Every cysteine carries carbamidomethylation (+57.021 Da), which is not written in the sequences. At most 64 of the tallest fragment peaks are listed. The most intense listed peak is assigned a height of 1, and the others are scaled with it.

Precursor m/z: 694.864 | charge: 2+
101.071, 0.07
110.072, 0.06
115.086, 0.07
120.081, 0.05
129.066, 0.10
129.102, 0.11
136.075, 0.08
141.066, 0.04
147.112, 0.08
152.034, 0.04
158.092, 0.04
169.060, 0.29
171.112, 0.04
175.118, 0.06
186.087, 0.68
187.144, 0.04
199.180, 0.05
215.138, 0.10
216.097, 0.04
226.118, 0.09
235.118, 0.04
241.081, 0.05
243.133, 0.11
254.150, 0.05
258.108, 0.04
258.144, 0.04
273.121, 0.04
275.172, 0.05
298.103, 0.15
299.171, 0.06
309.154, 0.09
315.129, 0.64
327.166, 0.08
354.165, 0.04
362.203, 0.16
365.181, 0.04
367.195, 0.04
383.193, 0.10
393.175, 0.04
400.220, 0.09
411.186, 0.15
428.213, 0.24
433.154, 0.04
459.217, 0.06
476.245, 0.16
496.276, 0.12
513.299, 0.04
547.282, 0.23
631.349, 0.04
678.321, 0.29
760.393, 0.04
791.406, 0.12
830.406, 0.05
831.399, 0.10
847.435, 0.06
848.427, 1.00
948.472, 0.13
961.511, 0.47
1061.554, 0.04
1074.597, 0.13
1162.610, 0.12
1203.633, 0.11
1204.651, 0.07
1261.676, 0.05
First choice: GQELIGLMANSQK
Conf.: 99%
Alternative assignments: none
PTMs: none; Calculated mass: 1387.7129 Da; Cleavages seen: 11 of 12; Precursor neutral mass: 1387.713 Da; Stretches of unproven order: G1-Q2
Assigned peaks: Imm-Q 101.071, y1-H2O 129.102, y1 147.112, a2 158.092, b2-NH3 169.060, int IG 171.112, b2 186.087, int EL-CO 215.138, int SQ 216.097, int EL 243.133, int QE 258.108, y2-NH3 258.144, int ANS 273.121, y2 275.172, b3-NH3 298.103, b3 315.129, y3 362.203, a4 400.220, b4-NH3 411.186, b4 428.213, y4-NH3 459.217, y4 476.245, y5 547.282, y6 678.321, y7 791.406, y8-NH3 831.399, y8 848.427, y9 961.511, y10 1074.597, y11 1203.633

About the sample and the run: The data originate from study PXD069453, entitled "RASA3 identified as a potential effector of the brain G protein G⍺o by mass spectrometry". This sample is of Mus musculus origin. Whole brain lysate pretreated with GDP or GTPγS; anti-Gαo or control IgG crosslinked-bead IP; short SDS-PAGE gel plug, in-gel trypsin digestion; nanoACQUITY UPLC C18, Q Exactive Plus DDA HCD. Recorded for this sample: material: whole brain lysate immunoprecipitate; treatment: anti-Gαo IP, GTPγS; dose: 100 µM nucleotide; extract: gel plug in-gel tryptic digest. Digestion protease: trypsin. The measurements were made on Q Exactive Plus.